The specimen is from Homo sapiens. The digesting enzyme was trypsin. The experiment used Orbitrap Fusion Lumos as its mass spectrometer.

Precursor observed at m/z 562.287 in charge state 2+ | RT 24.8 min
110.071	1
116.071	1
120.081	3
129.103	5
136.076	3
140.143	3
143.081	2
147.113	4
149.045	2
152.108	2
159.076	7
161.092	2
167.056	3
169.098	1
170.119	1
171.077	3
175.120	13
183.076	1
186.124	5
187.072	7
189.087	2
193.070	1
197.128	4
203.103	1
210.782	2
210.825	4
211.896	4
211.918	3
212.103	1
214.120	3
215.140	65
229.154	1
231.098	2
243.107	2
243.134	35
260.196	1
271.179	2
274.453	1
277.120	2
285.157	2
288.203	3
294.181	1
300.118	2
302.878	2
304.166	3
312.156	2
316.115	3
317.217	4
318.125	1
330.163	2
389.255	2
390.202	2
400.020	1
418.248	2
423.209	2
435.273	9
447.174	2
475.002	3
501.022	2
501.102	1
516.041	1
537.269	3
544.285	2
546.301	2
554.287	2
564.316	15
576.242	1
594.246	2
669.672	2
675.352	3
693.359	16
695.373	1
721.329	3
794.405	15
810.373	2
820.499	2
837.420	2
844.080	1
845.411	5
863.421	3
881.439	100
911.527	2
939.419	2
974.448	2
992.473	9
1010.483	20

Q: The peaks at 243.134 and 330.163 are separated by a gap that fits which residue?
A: Peak-to-peak difference 87.029; matches serine (S), residue mass 87.032.

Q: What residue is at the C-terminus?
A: It is arginine (R).

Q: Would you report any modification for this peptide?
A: Nope.

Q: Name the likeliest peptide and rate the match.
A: LESTEEFIR
How sure: almost certain, 99%

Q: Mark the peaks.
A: y7 881.439; a2 215.140; b2 243.134; y8 1010.483; y5 693.359; y6 794.405; y4 564.316; y1 175.120; y8-H2O 992.473; y3 435.273; imm(F) 120.081; y7-H2O 863.421; y2 288.203; int ST-H2O 171.077; y5-H2O 675.352; y2-NH3 271.179; int TE 231.098; y3-NH3 418.248; int ST 189.087; b3-H2O 312.156; b3 330.163; int ST-CO 161.092; int ESTE 447.174; int EFI 390.202; int EF 277.120; y4-H2O 546.301; int TE-CO 203.103

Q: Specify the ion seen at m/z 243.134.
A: The signal at m/z 243.134 is annotated b2: the first 2 residues (LE), charge 1+.

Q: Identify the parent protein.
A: Sorbin and SH3 domain-containing protein 1 (SORBS1, Q9BX66), residues 723 to 731.

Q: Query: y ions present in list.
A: y1, y2, y3, y4, y5, y6, y7 and y8.